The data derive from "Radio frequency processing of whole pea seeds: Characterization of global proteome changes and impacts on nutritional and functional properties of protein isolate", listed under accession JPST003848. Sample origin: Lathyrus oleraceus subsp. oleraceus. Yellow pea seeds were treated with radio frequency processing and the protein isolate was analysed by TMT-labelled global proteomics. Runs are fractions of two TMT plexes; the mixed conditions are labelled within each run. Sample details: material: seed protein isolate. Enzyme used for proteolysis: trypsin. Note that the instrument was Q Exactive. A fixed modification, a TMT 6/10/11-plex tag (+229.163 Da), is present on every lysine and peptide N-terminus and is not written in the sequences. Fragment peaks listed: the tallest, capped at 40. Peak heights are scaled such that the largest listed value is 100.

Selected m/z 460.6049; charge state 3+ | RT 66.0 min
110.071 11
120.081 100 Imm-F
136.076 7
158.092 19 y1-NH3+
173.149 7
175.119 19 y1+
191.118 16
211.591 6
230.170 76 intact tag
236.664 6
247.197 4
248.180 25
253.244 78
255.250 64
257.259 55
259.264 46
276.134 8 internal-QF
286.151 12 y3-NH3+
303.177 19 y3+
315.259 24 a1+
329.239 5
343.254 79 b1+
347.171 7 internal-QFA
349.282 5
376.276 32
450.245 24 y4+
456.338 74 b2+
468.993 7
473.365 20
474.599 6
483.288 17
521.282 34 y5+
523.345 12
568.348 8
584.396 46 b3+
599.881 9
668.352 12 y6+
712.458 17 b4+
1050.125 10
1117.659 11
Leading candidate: LLQQFAFGAR 99%
PTMs: only the fixed ones | Formula: C62[13C]4H103N16[15N]O15 | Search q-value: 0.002 | Measured neutral mass: 1378.793 Da